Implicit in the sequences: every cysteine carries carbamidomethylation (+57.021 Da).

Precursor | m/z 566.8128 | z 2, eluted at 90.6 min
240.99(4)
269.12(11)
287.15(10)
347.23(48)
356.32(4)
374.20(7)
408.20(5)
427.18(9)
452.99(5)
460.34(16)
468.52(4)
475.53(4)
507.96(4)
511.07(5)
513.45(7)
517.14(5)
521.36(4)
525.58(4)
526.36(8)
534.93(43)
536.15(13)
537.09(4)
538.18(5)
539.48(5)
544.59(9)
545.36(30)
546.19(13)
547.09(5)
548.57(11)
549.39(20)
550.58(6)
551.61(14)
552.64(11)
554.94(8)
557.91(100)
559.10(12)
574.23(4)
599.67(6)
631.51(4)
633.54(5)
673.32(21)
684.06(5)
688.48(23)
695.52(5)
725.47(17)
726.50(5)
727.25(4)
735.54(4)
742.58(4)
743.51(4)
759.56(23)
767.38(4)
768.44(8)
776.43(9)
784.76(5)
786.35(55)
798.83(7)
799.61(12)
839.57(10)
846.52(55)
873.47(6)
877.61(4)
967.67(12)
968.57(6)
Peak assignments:
557.91	prec-H2O^2
846.52	y8
786.35	b8
347.23	y3
688.48	y6
759.56	y7
673.32	b7
460.34	y4
269.12	b3-H2O
287.15	b3
427.18	b5-H2O
768.44	b8-H2O
374.20	b4
873.47	b9
574.23	b6
Call: [+43.0058]-GSVSAEVISLK (favoured)
Precursor neutral mass: 1131.611 Da

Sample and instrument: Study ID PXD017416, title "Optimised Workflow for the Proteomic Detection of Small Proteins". This sample is of Bacillus subtilis subsp. subtilis str. 168 origin. Experimental condition: strain: 168 trp+; material: cells; extract: Lys-C digest; method: LTQ Orbitrap Elite, CID. Peptides were fragmented with CID. MS2 resolution: low (0.5 m/z tolerance).